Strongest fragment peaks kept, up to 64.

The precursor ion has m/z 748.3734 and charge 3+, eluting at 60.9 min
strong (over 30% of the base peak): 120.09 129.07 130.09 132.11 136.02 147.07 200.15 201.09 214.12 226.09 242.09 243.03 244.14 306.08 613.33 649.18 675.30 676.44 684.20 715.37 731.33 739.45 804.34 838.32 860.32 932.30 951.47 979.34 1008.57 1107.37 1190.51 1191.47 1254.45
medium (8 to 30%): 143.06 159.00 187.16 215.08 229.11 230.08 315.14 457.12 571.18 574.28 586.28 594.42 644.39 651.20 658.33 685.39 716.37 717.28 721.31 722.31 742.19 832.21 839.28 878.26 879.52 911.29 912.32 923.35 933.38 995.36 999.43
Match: (+57.02)-IREDLPGLEETEETDQIAK
Estimated probability: 0.80
Also possible: IRE(+57.02)DLPGLEETEETDQIAK 0.05
The peaks do not settle the modification site.
From protein: Vacuolar protein sorting-associated protein 35 (A0A913X772) | Residues: 752-770 | Organism: Exaiptasia diaphana
What each peak is, assuming the first: 129.07 = y1-H2O; 143.06 = a1; 147.07 = y1; 200.15 = y2-H2O; 229.11 = b3²⁺; 571.18 = b4; 574.28 = y5; 658.33 = y6-NH3; 675.30 = y6; 684.20 = b5; 685.39 = b5+i; 804.34 = y7; 838.32 = b7; 839.28 = b7+i; 951.47 = b8

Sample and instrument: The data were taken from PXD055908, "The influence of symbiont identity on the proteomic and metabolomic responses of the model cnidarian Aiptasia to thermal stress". Sample from Exaiptasia diaphana. Digestion was done with trypsin. Setup: Orbitrap Fusion Lumos, HCD. MS2 resolution: low (0.5 m/z tolerance).